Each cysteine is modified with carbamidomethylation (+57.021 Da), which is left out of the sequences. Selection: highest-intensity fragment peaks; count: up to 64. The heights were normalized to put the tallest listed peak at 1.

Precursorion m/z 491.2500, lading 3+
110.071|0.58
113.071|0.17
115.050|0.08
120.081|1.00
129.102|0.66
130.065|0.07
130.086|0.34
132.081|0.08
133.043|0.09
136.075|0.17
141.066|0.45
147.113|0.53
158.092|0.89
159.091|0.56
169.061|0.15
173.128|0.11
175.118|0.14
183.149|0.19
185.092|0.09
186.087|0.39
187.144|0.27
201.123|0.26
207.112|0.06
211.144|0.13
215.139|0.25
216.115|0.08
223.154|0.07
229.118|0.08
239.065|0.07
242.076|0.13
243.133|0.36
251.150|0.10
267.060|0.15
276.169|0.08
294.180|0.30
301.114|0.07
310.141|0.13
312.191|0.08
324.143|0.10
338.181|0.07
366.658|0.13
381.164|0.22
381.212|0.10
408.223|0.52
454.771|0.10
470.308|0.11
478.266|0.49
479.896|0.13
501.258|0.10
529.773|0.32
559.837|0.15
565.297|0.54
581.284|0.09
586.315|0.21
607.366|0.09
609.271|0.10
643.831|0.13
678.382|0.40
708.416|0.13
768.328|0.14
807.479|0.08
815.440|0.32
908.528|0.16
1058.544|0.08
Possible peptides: {"NADLGWHISPSFK": 0.99}
Mods: none
Formula: C68H98N18O19
Calculated monoisotopic mass: 1470.7256 Da
Mass error: +1.8 ppm
Bond coverage: 11 of 12
Species: Homo sapiens
Neutral mass: 1470.728 Da
Peak assignments: 110.071: imm(H) | 120.081: imm(F) | 129.102: y1-18 | 130.086: y1-17 | 147.113: y1 | 158.092: a2 | 159.091: imm(W) | 169.061: b2-17 | 173.128: int. IS-28 | 185.092: int. SP | 186.087: b2 | 201.123: int. IS | 223.154: int. HI-28 | 229.118: int. DL | 251.150: int. HI | 276.169: y2-18 | 294.180: y2 | 301.114: b3 | 324.143: int. WH | 338.181: int. HIS | 381.164: int. GWH | 381.212: y3 | 408.223: y7^2 | 478.266: y4 | 501.258: y8^2 | 529.773: y9^2 | 565.297: y5 | 586.315: y10^2 | 643.831: y11^2 | 678.382: y6 | 815.440: y7 | 1058.544: y9
Probable second peptide in the scan: LEIPLTVTHPVVR (3+, m/z 491.96): 175.118: y1 | 243.133: b2 | 470.308: y4 | 607.366: y5 | 708.416: y6 | 807.479: y7 | 908.528: y8

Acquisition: The sample analysed here came from Homo sapiens. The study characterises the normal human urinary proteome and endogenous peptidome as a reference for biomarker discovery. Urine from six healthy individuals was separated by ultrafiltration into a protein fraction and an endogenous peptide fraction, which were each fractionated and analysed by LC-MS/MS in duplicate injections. Sample conditions: material: urine; clinical group: healthy; extract: protein fraction (ultrafiltration retentate, digested); fraction: fraction 6; method: LC-MS/MS, Q Exactive. The technique used to fragment the peptides was HCD.